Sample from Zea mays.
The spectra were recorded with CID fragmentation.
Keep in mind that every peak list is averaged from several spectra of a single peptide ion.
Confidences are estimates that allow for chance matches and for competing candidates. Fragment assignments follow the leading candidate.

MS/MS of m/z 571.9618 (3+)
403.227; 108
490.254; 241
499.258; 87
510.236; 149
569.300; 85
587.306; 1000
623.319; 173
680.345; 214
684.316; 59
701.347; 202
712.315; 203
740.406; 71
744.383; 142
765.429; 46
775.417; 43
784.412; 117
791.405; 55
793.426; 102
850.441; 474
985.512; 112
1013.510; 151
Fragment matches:
403.227,y3+ +IDR
490.254,y4+ +S
587.306,y5+ +P
701.347,y6+ +N
510.236,b4+
623.319,b5+ +L
680.345,b6+ +G
793.426,b7+ +L
850.441,b8+ +G
1013.510,b9+ +Y
569.300,y5-H2O+
684.316,y6-NH3+
775.417,b7-H2O+
765.429,a7+
985.512,a9+
Proposed sequence: SWHVLGLGYNPSIDR
Estimated confidence: firm
Modifications: none
Monoisotopic mass: 1712.8635 Da